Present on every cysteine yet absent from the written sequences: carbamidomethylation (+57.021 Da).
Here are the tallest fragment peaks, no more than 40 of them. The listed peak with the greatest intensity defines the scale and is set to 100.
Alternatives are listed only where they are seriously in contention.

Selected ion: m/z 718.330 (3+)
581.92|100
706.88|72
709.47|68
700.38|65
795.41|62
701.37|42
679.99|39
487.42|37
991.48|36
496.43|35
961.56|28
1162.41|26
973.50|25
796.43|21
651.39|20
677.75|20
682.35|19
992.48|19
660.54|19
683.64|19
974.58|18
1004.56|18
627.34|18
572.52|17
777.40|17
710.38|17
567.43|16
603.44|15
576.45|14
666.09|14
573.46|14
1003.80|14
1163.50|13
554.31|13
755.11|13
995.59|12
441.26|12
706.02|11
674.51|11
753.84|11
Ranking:
#1 NPSTNLCTNCPVGTYNNVK (prob. 0.90)
Intensity explained: 41%
Cleavages seen: 5 of 18
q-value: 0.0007
Protein match: Fibropellin-1 (A0A8W8JHD7)
Species: Magallana gigas
Residues the ladder does not order: N1-L6, C7-N9, P11-V12, G13-V18
Peak labels:
m/z 496.43: y9(2+)
m/z 567.43: y10-H2O(2+)
m/z 576.45: y10(2+)
m/z 581.92: b10(2+)
m/z 627.34: b6
m/z 679.99: b12(2+)
m/z 777.40: y7-H2O
m/z 795.41: y7
m/z 796.43: y7+i
m/z 991.48: y9
m/z 992.48: y9+i
m/z 1003.80: b18(2+)
m/z 1162.41: b10
m/z 1163.50: b10+i

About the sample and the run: The specimen is from Magallana gigas. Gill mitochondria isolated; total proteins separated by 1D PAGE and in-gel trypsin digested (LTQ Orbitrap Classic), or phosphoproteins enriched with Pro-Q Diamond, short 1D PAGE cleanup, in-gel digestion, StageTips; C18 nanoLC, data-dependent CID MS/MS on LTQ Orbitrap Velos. The sample: material: gill mitochondria; extract: phosphoprotein-enriched mitochondrial proteins. Protein digestion was performed with trypsin. The spectra were recorded with CID fragmentation. Expect fragment mass errors of up to 0.5 m/z.